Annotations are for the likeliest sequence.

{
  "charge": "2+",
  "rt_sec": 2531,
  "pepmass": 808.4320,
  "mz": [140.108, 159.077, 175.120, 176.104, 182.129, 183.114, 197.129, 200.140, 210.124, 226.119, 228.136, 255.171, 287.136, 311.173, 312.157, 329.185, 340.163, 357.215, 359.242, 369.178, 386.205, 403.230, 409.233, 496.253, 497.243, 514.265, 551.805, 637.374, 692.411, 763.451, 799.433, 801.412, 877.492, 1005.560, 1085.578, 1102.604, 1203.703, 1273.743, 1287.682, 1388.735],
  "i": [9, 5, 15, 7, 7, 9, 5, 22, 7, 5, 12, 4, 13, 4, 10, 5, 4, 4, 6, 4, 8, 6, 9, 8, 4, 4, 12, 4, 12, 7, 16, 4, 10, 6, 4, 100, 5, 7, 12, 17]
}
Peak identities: 1102.604 y9, 200.140 a2, 1388.735 y12, 799.433 precursor-H2O²⁺, 175.120 y1, 287.136 TGQ internal, 1287.682 y11, 551.805 y9²⁺, 692.411 y5, 228.136 b2, 877.492 y7, 312.157 b3-NH3, 496.253 b5-H2O, 386.205 b4, 763.451 y6, 210.124 b2-H2O, 359.242 y2, 1005.560 y8, 159.077 TG internal, 226.119 QP internal, 329.185 b3, 514.265 b5, 369.178 b4-NH3, 311.173 b3-H2O, 1085.578 y9-NH3, 497.243 b5-NH3, 340.163 PQN internal
First choice: QVTGQPQNASFVK(+56.03)R, strong
PTMs: propionylation on K13
Chemical formula: C70H114N22O22
Calculated monoisotopic mass: 1614.8478 Da
Precursor error: +1.0 ppm
Explained intensity: 81%
Cleavages seen: 10 of 13
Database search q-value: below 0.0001
Precursor neutral mass: 1614.849 Da
Residues whose order the peaks leave open: Q1-V2, S10-V12

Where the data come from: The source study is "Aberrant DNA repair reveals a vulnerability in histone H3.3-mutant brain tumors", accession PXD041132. The origin of the sample is Homo sapiens. Conditions of this sample: strain: U2OS; material: cells (histone gel bands from total extract). enzyme=trypsin. Acquired on Q Exactive HF with HCD.